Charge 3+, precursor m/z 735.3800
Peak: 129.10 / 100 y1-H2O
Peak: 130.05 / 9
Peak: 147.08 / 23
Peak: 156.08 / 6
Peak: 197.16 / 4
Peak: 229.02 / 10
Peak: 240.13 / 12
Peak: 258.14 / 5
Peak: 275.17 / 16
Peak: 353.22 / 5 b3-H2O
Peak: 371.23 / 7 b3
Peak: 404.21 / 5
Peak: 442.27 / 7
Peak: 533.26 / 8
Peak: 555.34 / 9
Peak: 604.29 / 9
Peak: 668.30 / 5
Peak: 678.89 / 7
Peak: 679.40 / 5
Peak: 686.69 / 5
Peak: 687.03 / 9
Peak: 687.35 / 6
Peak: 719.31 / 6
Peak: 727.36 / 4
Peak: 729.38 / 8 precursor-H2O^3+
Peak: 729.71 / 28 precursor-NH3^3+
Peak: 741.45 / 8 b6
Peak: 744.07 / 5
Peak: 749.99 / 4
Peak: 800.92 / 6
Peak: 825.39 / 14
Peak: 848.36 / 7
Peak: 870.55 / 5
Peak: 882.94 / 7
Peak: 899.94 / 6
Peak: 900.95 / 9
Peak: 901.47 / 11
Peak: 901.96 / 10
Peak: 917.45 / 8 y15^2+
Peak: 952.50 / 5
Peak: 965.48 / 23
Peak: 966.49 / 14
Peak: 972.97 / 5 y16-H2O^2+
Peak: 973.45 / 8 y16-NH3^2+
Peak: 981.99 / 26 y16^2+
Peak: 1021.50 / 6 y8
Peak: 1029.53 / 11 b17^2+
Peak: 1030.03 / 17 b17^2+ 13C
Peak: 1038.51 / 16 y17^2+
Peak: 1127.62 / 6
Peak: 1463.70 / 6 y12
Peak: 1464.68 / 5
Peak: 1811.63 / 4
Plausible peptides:
1. KLEEIKENAQDTM(ox)RQINK	90%
PTMs: oxidation on M13
Formula: C91H158N28O33S
Theoretical neutral mass: 2203.1267 Da
Share of listed intensity explained: 45%
Bond coverage: 6 of 17
Source protein: Torsin-1A-interacting protein 2 (TOR1AIP2, Q8NFQ8)
Taxon: Homo sapiens
Precursor neutral mass: 2203.118 Da
Apparently also in the isolation window: KLEALSVKEETKEDAEEKQ/3 at m/z 735.38, with y1 147.08, y2 275.17, y3 404.21, b4 442.27, y5 604.29, y7 848.36, b10 1127.62

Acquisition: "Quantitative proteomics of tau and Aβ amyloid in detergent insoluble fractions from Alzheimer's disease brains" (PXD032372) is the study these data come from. The biological material was derived from Homo sapiens. Sample details: material: frontal cortex; clinical group: Alzheimer's disease. Enzyme used for proteolysis: Lys-N. Precursors were fragmented using HCD; instrument: Orbitrap Eclipse.